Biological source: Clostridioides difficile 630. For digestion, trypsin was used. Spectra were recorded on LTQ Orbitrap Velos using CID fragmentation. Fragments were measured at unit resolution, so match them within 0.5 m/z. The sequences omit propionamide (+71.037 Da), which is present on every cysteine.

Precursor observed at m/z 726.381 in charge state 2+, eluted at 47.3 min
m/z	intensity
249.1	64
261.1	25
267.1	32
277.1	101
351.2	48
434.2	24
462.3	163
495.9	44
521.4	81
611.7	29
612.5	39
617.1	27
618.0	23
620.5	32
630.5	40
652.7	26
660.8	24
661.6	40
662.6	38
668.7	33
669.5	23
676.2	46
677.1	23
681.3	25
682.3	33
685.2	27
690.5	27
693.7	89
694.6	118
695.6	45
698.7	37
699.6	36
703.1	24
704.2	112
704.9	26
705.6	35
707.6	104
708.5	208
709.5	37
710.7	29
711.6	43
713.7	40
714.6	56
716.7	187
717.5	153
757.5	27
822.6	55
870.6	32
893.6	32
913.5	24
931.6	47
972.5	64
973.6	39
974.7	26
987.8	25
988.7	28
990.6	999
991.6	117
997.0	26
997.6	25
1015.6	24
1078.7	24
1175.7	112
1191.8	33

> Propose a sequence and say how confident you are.
FEGQPATTVFINK
Confidence in the match: very high

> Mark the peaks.
261.1  y2+
521.4  y4+
620.5  y5+
822.6  y7+
893.6  y8+
990.6  y9+
495.9  y9++
1175.7  y11+
277.1  b2+
462.3  b4+
630.5  b6+
931.6  b9+
1078.7  b10+
1191.8  b11+
913.5  b9-H2O+
249.1  a2+
434.2  a4+
991.6  y9+ 13C